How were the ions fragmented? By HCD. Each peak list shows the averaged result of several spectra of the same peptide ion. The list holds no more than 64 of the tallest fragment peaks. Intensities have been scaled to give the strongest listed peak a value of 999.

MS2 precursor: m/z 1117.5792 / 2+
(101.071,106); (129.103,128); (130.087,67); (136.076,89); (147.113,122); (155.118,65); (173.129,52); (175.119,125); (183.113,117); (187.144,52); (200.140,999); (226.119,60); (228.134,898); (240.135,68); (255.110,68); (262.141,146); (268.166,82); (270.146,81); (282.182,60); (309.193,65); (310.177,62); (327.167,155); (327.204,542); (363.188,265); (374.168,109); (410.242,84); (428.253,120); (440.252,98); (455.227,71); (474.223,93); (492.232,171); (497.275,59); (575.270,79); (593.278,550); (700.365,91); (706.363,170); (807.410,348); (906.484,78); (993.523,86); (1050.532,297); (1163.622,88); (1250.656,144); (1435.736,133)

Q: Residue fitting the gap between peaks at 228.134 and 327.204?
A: Taking the difference yields 99.070, in agreement with valine (V), residue mass 99.068.

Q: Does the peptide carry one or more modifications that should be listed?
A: The answer is no.

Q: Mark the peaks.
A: Imm-Q (101.071) | y1-H2O (129.103) | y1-NH3 (130.087) | y1 (147.113) | a2 (200.140) | b2 (228.134) | y2 (262.141) | b3-H2O (309.193) | b3-NH3 (310.177) | b3 (327.204) | y3 (363.188) | internal-TSQG (374.168) | b4-H2O (410.242) | b4 (428.253) | y4-H2O (474.223) | y4 (492.232) | b5-H2O (497.275) | y5-H2O (575.270) | y5 (593.278) | b7 (700.365) | y6 (706.363) | y7 (807.410) | y8 (906.484) | y9 (993.523) | y10 (1050.532) | y11 (1163.622) | y12 (1250.656) | y14 (1435.736)

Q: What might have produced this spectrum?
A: NLVTSQGVGQSIGSVTITETDK
Posterior probability: 0.99